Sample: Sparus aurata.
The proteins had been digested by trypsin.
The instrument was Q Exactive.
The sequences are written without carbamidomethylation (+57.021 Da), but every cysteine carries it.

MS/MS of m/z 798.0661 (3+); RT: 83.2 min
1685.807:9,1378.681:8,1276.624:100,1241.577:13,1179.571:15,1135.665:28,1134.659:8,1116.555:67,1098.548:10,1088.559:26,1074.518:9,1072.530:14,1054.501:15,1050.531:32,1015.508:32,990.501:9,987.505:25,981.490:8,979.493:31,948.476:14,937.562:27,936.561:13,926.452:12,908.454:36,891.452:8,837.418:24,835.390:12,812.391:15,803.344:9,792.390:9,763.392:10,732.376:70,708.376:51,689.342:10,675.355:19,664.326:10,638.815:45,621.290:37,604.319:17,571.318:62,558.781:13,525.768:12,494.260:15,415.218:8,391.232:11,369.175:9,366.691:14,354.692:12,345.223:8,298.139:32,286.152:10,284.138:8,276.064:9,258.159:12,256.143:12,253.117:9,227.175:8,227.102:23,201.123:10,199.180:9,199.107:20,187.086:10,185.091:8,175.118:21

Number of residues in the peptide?
22 residues.

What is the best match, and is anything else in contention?
RGYVQAGPWTPEAAAEHPEAVR
P(correct): 0.99

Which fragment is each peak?
mz,ion
175.118,y(1)
345.223,y(3)
571.318,y(5)
708.376,y(6)
354.692,y(6)++
837.418,y(7)
908.454,y(8)
979.493,y(9)
1050.531,y(10)
525.768,y(10)++
1179.571,y(11)
1276.624,y(12)
638.815,y(12)++
689.342,y(13)++
604.319,b(5)
675.355,b(6)
732.376,b(7)
366.691,b(7)++
415.218,b(8)++
1015.508,b(9)
1116.555,b(10)
558.781,b(10)++
1098.548,b(10)-H2O
1088.559,a(10)
792.390,parent-NH3+++
199.107,TP internal
227.102,PE internal
256.143,PW-CO internal
284.138,PW internal
298.139,PEA internal
369.175,PEAA internal

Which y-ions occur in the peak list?
y1, y3, y5, y6, y7, y8, y9, y10, y11, y12 and y13.

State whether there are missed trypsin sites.
The chain stayed uncut after R1, which makes 1.

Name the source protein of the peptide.
Betaine-homocysteine methyltransferase (LOC115592654, A0A671VFF0), residues 73 to 94; it is shared, with other genes numbering 1.

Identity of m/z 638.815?
mz=638.815; ion=y(12)++; description=the last 12 residues (PEAAAEHPEAVR), charge 2+